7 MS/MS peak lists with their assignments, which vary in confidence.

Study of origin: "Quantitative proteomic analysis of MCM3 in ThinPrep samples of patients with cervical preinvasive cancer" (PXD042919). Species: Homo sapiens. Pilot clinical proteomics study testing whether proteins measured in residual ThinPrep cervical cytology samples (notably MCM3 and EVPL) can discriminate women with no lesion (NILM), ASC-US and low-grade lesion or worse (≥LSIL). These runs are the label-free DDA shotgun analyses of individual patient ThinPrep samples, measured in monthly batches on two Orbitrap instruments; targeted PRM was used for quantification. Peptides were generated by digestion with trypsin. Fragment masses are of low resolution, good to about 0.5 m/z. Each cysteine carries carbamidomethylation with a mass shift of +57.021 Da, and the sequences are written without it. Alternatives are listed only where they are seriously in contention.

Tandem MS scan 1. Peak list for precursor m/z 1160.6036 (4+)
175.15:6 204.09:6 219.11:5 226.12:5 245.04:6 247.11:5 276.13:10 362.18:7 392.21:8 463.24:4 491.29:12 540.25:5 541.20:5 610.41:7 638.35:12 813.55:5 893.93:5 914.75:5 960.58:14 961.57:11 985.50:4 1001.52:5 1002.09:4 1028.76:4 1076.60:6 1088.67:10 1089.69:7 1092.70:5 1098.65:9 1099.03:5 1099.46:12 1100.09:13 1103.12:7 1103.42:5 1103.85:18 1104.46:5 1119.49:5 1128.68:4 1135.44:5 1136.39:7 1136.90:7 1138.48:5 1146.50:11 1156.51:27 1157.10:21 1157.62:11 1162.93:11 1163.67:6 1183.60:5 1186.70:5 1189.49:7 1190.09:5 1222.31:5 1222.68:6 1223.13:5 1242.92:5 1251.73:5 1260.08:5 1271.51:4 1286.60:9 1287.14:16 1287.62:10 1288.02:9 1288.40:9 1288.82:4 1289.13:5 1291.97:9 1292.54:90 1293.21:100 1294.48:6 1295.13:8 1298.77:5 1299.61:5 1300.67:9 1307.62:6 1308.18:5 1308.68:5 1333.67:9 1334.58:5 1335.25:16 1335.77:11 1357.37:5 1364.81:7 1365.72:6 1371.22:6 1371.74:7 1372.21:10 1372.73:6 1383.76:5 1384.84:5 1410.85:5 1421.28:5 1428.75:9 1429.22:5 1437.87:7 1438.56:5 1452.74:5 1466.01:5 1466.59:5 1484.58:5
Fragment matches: no ion series assigned
Ranking: unidentified

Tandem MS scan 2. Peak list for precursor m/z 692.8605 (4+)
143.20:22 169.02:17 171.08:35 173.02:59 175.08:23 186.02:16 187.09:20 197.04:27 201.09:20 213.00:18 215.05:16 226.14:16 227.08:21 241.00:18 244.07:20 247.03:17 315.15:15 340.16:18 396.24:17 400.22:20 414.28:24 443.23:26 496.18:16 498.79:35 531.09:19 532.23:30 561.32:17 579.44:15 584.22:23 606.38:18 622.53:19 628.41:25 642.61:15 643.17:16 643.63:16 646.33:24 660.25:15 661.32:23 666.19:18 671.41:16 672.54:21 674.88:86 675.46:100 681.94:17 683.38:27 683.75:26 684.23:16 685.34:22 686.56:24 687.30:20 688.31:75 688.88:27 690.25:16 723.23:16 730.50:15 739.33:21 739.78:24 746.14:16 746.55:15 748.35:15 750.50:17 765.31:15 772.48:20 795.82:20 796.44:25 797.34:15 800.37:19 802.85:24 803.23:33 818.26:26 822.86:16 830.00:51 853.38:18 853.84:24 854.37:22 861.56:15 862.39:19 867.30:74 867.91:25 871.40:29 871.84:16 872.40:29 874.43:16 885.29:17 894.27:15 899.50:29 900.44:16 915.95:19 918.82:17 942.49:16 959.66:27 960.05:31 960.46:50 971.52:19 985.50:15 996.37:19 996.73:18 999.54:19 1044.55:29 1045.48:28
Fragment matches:
| m/z | ion |
|---|---|
| 175.08 | y1 |
| 532.23 | y5 |
| 661.32 | y6 |
| 885.29 | y8 |
| 674.88 | y12++ |
| 795.82 | y14++ |
| 853.38 | y15++ |
| 867.30 | y23+++ |
| 169.02 | b2 |
| 985.50 | b18++ |
| 739.33 | y13++ or b14++ |
| 688.31 | p-H2O++++ |
Ranking:
1. APLSRPTPLEDLEGRIHSHEGTAQR picked at isotope +1 (very high)
Molecular formula: C117H191N39O39
Matched intensity: 17%
Protein: Envoplakin (EVPL, Q92817)

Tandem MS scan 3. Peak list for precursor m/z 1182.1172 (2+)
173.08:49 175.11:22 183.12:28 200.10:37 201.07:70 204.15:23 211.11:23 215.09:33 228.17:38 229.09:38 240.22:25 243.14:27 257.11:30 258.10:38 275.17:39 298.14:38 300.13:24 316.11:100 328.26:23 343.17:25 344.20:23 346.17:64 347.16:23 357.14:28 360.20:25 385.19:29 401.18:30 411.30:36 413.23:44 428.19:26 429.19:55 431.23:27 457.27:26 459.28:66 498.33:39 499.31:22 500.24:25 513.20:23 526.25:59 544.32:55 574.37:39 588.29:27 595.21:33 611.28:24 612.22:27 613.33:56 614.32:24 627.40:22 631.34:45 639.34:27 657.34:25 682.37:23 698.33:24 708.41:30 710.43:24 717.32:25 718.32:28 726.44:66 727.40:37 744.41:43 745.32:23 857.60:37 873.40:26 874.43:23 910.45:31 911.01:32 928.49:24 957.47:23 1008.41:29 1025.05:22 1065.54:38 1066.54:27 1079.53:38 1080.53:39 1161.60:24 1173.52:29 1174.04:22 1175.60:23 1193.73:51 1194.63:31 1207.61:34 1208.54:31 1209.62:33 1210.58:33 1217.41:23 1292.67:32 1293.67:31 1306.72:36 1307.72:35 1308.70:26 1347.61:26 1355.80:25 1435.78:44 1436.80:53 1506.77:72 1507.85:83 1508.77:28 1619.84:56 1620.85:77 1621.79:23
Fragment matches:
| m/z | ion |
|---|---|
| 275.17 | y2 |
| 346.17 | y3 |
| 459.28 | y4 |
| 574.37 | y5 |
| 717.32 | y6 |
| 1008.41 | y8 |
| 1079.53 | y9 |
| 1207.61 | y10 |
| 1306.72 | y11 |
| 1435.78 | y12 |
| 718.32 | y12++ |
| 1506.77 | y13 |
| 1619.84 | y14 |
| 1025.05 | y18++ |
| 201.07 | b2 |
| 316.11 | b3 |
| 429.19 | b4 |
| 544.32 | b5 |
| 631.34 | b6 |
| 744.41 | b7 |
| 857.60 | b8 |
| 928.49 | b9 |
| 1355.80 | b13 |
| 257.11 | y2-H2O |
| 328.26 | y3-H2O |
| 183.12 | b2-H2O |
| 298.14 | b3-H2O |
| 411.30 | b4-H2O |
| 526.25 | b5-H2O |
| 613.33 | b6-H2O |
| 726.44 | b7-H2O |
| 173.08 | a2 |
| 401.18 | a4 |
| 910.45 | b9-H2O or y16++ |
| 614.32 | b6-H2O iso1 |
| 727.40 | b7-H2O iso1 |
| 745.32 | b7 iso1 |
| 1208.54 | y10 iso1 |
| 1307.72 | y11 iso1 |
| 1507.85 | y13 iso1 |
Ranking:
1. SLDLDSIIAEVKAQYE[Methyl]DIAQK (moderate)
2. SLDLDSIIAEVKAQYED[Methyl]IAQK (very low)
The site of the modification is ambiguous.
Protein: Keratin, type II cytoskeletal 1 (KRT1, P04264)

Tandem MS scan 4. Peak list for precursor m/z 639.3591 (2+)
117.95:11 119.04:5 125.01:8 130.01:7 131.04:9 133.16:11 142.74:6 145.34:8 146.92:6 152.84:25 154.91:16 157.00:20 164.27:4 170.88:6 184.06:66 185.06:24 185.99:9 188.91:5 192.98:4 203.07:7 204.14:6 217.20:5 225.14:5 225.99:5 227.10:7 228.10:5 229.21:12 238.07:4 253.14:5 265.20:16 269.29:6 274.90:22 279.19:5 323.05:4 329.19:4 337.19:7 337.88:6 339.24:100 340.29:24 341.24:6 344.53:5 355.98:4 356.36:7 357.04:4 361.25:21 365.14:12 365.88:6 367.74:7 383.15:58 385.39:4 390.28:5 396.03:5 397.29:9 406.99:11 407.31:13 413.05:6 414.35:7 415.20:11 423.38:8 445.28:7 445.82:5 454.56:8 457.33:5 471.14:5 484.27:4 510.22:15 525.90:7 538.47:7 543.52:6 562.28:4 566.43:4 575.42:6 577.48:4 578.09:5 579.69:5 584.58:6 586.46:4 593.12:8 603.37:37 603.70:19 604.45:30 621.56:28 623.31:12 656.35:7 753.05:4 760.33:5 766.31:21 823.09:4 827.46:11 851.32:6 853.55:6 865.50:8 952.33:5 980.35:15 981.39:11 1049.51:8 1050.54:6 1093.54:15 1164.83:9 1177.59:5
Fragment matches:
| m/z | ion |
|---|---|
| 510.22 | y4 |
| 623.31 | y5 |
| 865.50 | y7 |
| 980.35 | y8 |
| 1093.54 | y9 |
| 185.06 | b2 |
| 157.00 | a2 or y1-H2O |
| 981.39 | y8 iso1 |
Ranking:
1. LALDIEIATYR (low)
2. LALDVE[Methyl]IATYR (very low)
More than one sequence is compatible with the scan.

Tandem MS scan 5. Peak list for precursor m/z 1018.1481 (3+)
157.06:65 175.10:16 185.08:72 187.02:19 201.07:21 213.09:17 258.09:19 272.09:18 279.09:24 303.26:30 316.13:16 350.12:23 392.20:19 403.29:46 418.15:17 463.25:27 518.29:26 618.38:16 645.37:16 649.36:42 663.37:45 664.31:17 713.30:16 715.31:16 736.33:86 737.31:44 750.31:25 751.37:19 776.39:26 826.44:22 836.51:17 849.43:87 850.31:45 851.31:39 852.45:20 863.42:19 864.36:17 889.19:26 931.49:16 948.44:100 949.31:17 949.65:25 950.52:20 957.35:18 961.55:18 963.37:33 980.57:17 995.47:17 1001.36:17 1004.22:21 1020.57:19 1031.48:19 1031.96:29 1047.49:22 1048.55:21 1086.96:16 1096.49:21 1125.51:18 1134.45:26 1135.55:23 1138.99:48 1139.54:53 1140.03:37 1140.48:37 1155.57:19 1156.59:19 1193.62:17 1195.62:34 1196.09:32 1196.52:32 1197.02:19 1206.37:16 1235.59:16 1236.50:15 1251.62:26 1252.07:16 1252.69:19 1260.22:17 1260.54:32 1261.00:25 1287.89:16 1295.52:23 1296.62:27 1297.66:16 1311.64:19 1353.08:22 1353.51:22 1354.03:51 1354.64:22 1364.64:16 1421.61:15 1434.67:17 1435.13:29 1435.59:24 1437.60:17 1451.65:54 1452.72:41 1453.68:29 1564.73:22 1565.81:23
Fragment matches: no ion series assigned
Ranking: unknown

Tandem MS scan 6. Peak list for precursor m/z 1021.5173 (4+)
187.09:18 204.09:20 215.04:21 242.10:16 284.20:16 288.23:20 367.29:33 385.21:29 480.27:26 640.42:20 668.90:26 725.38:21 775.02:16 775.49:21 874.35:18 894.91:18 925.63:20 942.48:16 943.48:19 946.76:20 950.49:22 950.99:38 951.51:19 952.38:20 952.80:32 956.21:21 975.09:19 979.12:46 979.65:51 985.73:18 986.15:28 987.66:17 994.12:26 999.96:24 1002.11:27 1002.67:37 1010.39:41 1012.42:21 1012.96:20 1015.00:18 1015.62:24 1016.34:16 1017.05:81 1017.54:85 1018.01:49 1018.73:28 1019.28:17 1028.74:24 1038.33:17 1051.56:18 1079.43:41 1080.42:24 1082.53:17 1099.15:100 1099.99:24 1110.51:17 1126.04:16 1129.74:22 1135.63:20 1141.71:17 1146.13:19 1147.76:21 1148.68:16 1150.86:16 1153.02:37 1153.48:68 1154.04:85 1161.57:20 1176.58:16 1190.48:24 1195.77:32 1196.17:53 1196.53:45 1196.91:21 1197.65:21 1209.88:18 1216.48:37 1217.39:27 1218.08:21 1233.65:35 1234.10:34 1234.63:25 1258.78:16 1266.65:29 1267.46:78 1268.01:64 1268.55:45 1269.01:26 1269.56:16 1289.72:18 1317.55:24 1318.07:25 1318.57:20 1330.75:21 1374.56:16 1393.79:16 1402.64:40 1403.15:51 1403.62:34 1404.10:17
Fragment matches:
| m/z | ion |
|---|---|
| 288.23 | y2 |
| 942.48 | y7 |
| 1079.43 | y8 |
| 1216.48 | y9 |
| 1402.64 | y10 |
| 1268.01 | y19++ |
| 1317.55 | y20++ |
| 1403.15 | y22++ |
| 1099.15 | y26+++ |
| 1153.48 | y27+++ |
| 1196.17 | y28+++ |
| 1233.65 | y29+++ |
| 1267.46 | y30+++ |
| 284.20 | b3 |
| 385.21 | b4 |
| 640.42 | b11++ |
| 668.90 | b12++ |
| 725.38 | b13++ |
| 775.02 | b14++ |
| 367.29 | b4-H2O |
| 480.27 | b5-H2O |
| 1017.05 | p-H2O++++ |
| 1080.42 | y8 iso1 |
| 1217.39 | y9 iso1 |
Ranking:
1. GILTLKYPIE[Methyl]HGIVTNWDDMEKIWHHTFYNELR (low)
2. GILTLKYPIEHGIITNWDDMEKIWHHTFYNELR (very low)
3. GILTLK[Methyl]YPIEHGIVTNWDDMEKIWHHTFYNELR (very low)

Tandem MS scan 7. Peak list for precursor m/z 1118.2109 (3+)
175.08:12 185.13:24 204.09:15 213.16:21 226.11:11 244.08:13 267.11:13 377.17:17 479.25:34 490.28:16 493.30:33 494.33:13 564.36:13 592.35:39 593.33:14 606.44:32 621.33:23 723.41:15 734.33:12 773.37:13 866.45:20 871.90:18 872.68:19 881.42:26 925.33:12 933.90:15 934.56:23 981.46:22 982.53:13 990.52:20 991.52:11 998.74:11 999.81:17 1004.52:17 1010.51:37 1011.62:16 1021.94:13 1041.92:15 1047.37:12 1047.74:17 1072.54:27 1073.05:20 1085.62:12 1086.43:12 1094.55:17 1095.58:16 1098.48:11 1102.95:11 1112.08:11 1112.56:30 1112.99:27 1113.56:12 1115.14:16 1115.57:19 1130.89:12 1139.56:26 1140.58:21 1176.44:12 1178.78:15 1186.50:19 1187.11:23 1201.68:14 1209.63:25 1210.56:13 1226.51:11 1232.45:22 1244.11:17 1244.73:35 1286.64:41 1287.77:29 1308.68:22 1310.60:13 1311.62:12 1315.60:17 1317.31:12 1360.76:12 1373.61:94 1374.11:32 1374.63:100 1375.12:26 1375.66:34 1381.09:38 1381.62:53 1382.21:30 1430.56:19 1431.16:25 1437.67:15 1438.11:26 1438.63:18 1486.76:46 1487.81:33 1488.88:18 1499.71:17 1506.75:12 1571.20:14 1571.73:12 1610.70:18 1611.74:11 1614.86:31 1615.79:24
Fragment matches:
| m/z | ion |
|---|---|
| 175.08 | y1 |
| 377.17 | y3 |
| 490.28 | y4 |
| 621.33 | y5 |
| 734.33 | y6 |
| 881.42 | y7 |
| 1010.51 | y8 |
| 1139.56 | y9 |
| 1286.64 | y10 |
| 1373.61 | y11 |
| 1486.76 | y12 |
| 1614.86 | y13 |
| 1021.94 | y17++ |
| 1072.54 | y18++ |
| 1186.50 | y20++ |
| 1244.11 | y21++ |
| 1315.60 | y22++ |
| 1381.62 | y23++ |
| 1437.67 | y24++ |
| 1571.20 | y26++ |
| 213.16 | b2 |
| 479.25 | b4 |
| 592.35 | b5 |
| 723.41 | b6 |
| 866.45 | b7 |
| 981.46 | b8 |
| 1094.55 | b9 |
| 1209.63 | b10 |
| 1310.60 | b11 |
| 1610.70 | b14 |
| 933.90 | b16++ |
| 990.52 | b17++ |
| 185.13 | a2 |
| 564.36 | a5 |
| 593.33 | b5 iso1 |
| 982.53 | b8 iso1 |
| 1011.62 | y8 iso1 |
| 1140.58 | y9 iso1 |
| 1210.56 | b10 iso1 |
| 1287.77 | y10 iso1 |
| 1311.62 | b11 iso1 |
| 1487.81 | y12 iso1 |
| 1611.74 | b14 iso1 |
| 1615.79 | y13 iso1 |
Ranking:
1. VIEHIME[Methyl]DLDTNADKQLSFEEFIMLMAR (high)
Molecular formula: C147H234N36O47S3
Matched intensity: 48%
Protein: Protein S100-A9 (S100A9, P06702)